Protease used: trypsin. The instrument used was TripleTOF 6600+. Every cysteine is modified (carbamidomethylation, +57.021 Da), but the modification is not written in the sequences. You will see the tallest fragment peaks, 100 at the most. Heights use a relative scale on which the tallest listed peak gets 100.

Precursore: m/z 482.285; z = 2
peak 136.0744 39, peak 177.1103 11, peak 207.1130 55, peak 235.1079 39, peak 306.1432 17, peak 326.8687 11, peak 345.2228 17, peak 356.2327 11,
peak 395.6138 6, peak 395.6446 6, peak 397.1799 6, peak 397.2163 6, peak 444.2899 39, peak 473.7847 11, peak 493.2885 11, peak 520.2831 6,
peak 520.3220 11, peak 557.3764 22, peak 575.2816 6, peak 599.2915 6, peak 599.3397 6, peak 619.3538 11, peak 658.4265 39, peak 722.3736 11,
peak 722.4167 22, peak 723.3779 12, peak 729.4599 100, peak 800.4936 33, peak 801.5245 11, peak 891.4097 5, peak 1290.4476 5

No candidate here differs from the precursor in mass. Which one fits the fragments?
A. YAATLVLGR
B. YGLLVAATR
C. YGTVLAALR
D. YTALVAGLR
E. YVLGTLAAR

The answer is A, YAATLVLGR. Matching the b and y ions to the spectrum gives 10 for A, 1 for B, 1 for C, 3 for D and 1 for E.

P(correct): 99%
Fragment annotation:
* 136.0744 = Imm-Y
* 207.1130 = a2
* 235.1079 = b2
* 306.1432 = b3
* 345.2228 = y3
* 356.2327 = y7-H2O++
* 444.2899 = y4
* 520.2831 = b5
* 557.3764 = y5
* 619.3538 = b6
* 658.4265 = y6
* 729.4599 = y7
* 800.4936 = y8